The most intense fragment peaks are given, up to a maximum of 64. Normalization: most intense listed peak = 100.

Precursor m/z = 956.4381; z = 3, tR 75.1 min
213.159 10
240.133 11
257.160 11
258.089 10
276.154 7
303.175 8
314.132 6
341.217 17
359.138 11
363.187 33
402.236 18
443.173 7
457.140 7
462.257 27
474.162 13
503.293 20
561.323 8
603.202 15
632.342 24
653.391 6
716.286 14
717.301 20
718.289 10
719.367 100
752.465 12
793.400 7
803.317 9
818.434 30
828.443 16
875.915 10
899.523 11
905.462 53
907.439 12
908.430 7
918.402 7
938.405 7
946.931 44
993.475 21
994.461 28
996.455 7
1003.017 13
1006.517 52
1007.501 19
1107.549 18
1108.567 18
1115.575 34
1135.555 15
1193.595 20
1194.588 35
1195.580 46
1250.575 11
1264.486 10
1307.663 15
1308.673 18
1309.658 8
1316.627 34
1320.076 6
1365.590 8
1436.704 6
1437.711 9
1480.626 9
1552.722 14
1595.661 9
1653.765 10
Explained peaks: 303.175 -> y2 | 503.293 -> y4 | 632.342 -> y5 | 719.367 -> y6 | 818.434 -> y7 | 905.462 -> y8 | 1006.517 -> y9 | 1135.555 -> y10 | 1250.575 -> y11 | 1365.590 -> y12 | 1480.626 -> y13 | 1595.661 -> y14 | 213.159 -> b2 | 341.217 -> b3 | 653.391 -> b6 | 752.465 -> b7 | 899.523 -> b8
ID: VLQKPSVFGNDSDDDDETSVSESLQR
Estimated confidence: confident
Alternative assignments: none found
Calculated monoisotopic mass: 2866.3105 Da; Mass error: -6.3 ppm; Backbone bonds with an ion: 17 of 25; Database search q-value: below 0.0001; Neutral mass: 2866.292 Da; Order taken from the database: V1-L2, K4-S6, G9-S12, S23-L24, Q25-R26
Probable second peptide in the scan: C[+57.0215]PTDELSLSNC[+57.0215]AVVSEK [z=2] - 258.089 -> b2 | 276.154 -> y2 | 359.138 -> b3 | 363.187 -> y3 | 462.257 -> y4 | 474.162 -> b4 | 561.323 -> y5 | 603.202 -> b5 | 716.286 -> b6 | 803.317 -> b7

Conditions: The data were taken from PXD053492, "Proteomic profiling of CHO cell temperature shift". The sample was prepared from Cricetulus griseus. Experimental condition: strain: CHO-K1 (monoclonal antibody producing); material: cells; medium: SFM-II; treatment: 37 °C (no shift). The enzyme used for digestion was trypsin. Acquisition details: instrument Orbitrap Eclipse, fragmentation HCD.